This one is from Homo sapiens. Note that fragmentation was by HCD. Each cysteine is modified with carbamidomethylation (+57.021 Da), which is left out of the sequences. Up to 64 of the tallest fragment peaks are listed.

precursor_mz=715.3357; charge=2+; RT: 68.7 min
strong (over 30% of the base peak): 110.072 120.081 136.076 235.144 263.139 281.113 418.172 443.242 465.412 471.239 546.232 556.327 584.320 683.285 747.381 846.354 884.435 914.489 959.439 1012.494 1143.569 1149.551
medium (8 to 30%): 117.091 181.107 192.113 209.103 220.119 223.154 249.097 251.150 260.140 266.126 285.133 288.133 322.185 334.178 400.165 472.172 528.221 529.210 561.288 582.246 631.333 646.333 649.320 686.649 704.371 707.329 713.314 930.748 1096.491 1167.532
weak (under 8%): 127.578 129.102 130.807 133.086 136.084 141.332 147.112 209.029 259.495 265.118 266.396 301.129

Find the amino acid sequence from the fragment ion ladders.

Precursor m/z 715.3357 at 2+ works out to 1428.657 Da neutral mass.

y series, read from the C-terminus, starting from water plus a proton (19.018):
y2 281.113: +262.095 = a gap that could be D + F, or M + M
y3 418.172: +137.059 = H
y4 546.232: +128.060 = Q
y5 683.285: +137.053 = H
y6 846.354: +163.069 = Y
y7 959.439: +113.085 = L/I
y8 1096.491: +137.052 = H
y9 1167.532: +71.041 = A
Subtract the last y ion from the whole peptide (MH+): 262.13 = a gap that could be V + Y

Here is the b series, read from the N-terminus and starting from a proton (1.007):
b2 263.139: +262.132 = a gap that could be V + Y
b3 334.178: +71.039 = A
b4 471.239: +137.061 = H
b5 584.320: +113.081 = L/I
b6 747.381: +163.061 = Y
b7 884.435: +137.054 = H
b8 1012.494: +128.059 = Q
b9 1149.551: +137.057 = H
Subtracting water and the last b ion from MH+: 262.10 = a gap that could be D + F

Result: (262.132 Da)AHLYHQH(262.095 Da), incomplete where a mass is shown. L is written for L/I.

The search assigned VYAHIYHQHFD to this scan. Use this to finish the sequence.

VY weighs 262.132, for the gap of 262.132.
FD weighs 262.095, for the gap of 262.095.
The whole peptide comes to 1428.657 Da, against 1428.657 measured.

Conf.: 99%
Fragment matches: 110.072 -> immonium H, 120.081 -> immonium F, 136.076 -> immonium Y, 181.107 -> internal AH-28, 209.103 -> internal AH, 223.154 -> internal HI-28, 235.144 -> a2, 251.150 -> internal HI, 263.139 -> b2, 266.126 -> internal HQ, 281.113 -> y2, 285.133 -> internal HF, 301.129 -> internal YH, 322.185 -> internal AHI, 334.178 -> b3, 400.165 -> y3-18, 418.172 -> y3, 443.242 -> a4, 471.239 -> b4, 528.221 -> y4-18, 529.210 -> y4-17, 546.232 -> y4, 556.327 -> a5, 584.320 -> b5, 683.285 -> y5, 747.381 -> b6, 846.354 -> y6, 884.435 -> b7, 959.439 -> y7, 1012.494 -> b8, 1096.491 -> y8, 1149.551 -> b9, 1167.532 -> y9